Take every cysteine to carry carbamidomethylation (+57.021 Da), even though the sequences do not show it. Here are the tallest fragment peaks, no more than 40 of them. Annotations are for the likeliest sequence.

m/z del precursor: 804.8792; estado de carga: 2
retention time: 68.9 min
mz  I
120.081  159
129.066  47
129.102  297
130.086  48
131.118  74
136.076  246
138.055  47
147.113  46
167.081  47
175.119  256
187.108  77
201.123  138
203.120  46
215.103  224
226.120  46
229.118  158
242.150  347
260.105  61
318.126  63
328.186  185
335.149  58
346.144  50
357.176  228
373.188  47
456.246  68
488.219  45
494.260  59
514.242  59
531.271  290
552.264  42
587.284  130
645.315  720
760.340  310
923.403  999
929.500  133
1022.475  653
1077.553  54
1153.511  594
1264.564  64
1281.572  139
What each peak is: 175.12 (y1 +R) | 335.15 (y2 +C) | 531.27 (y4 +PV) | 645.32 (y5 +N) | 760.34 (y6 +D) | 923.40 (y7 +Y) | 1022.48 (y8 +V) | 1153.51 (y9 +M) | 1281.57 (y10 +Q) | 215.10 (b2 +VD) | 328.19 (b3 +L) | 456.25 (b4 +Q) | 587.28 (b5 +M) | 318.13 (y2-17) | 514.24 (y4-17) | 187.11 (a2) | 201.12 (internal DL-28) | 229.12 (internal DL) | 242.15 (internal LQ) | 260.11 (internal QM) | 357.18 (internal DLQ) | 373.19 (internal LQM) | 488.22 (internal DLQM) | 136.08 (imm(Y))
Likeliest peptide: VDLQMVYDNPVCR (confidence 0.99)
Modified residues: only the fixed ones | Elemental formula: C68H109N19O22S2 | Monoisotopic mass: 1607.7436 Da | Precursor mass error: +0.2 ppm | Explained intensity: 83% | Protein's organism: Dreissena polymorpha | Residues whose order the peaks leave open: V1-D2, P10-V11

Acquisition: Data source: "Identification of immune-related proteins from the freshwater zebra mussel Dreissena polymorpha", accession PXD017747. The sample was obtained from Dreissena polymorpha. Digestion enzyme: trypsin. Which instrument? Q Exactive HF.